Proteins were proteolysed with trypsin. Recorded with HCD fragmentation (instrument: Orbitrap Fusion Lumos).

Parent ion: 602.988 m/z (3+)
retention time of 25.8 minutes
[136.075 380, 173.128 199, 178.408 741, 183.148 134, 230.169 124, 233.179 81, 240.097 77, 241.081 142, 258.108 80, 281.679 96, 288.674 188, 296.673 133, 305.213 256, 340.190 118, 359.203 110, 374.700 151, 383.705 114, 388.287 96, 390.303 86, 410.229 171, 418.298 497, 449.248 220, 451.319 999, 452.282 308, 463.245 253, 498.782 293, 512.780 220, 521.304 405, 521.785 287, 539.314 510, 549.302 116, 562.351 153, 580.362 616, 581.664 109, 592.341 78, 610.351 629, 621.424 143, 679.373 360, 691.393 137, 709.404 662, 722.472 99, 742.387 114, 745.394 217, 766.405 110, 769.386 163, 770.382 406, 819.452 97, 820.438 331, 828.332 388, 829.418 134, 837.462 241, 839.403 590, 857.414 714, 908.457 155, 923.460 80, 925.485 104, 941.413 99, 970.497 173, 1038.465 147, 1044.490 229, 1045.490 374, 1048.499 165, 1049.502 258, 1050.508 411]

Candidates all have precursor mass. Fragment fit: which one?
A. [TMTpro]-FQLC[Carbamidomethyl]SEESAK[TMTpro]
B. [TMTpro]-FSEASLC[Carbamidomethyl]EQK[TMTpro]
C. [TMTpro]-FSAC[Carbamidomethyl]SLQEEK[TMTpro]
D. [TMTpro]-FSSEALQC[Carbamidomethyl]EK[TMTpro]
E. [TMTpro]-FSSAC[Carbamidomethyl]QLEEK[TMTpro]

Selected: C, [TMTpro]-FSAC[Carbamidomethyl]SLQEEK[TMTpro]. Ion types: b and y; matched: 2 for A, 3 for B, 10 for C, 4 for D and 6 for E.

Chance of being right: 99%
Matched peaks: [(240.097, "QE-18 internal"), (258.108, "QE internal"), (281.679, "y2-18^2+"), (305.213, "intact tag"), (410.229, "y4-18^2+"), (451.319, "y1"), (452.282, "b1"), (521.304, "b2-18"), (539.314, "b2"), (562.351, "y2-18"), (580.362, "y2"), (592.341, "b3-18"), (610.351, "b3"), (691.393, "y3-18"), (709.404, "y3"), (742.387, "a4"), (770.382, "b4"), (819.452, "y4-18"), (820.438, "y4-17"), (829.418, "a5"), (837.462, "y4"), (839.403, "b5-18"), (857.414, "b5"), (970.497, "b6")]